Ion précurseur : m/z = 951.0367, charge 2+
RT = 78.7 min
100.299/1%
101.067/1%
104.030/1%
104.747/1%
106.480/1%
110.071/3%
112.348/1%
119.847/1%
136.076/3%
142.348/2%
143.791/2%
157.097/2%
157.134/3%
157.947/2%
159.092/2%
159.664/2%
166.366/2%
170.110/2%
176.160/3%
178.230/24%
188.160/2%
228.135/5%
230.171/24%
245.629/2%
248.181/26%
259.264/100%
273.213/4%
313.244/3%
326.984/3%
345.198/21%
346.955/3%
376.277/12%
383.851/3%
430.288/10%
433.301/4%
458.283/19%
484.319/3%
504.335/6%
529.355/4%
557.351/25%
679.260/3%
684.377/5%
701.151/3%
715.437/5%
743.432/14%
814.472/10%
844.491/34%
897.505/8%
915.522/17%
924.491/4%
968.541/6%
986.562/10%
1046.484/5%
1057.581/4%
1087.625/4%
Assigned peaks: 159.092 imm(W), 230.171 whole tag, 345.198 b1, 376.277 y1, 430.288 a2, 458.283 b2, 504.335 y2, 529.355 a3, 557.351 b3, 715.437 a4, 743.432 b4, 814.472 b5, 844.491 y5, 897.505 b6-H2O, 915.522 b6, 968.541 b7-H2O, 986.562 b7
Best hit: (+229.16)-DIVWATAAPGWQK(+229.16), 99%
Modified residues: a TMT 6/10/11-plex tag on the N-terminus and a TMT 6/10/11-plex tag on K13 | Chemical formula: C84[13C]8H139N19[15N]2O22 | Intensity explained: 48% | Protein: Uncharacterized acyl--CoA ligase YtcI (ytcI, C0SPB0) | Position in protein: 213-225 | Precursor neutral mass: 1900.059 Da | Order taken from the database: P9-W11

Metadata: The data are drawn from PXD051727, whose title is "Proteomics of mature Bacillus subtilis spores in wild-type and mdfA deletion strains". The sample originates from Bacillus subtilis PY79. Sample conditions: strain: PY79; material: mature spores; extract: high pH reversed-phase peptide fraction; fraction: 7. The proteins underwent trypsin digestion. The spectra were recorded on Orbitrap Fusion.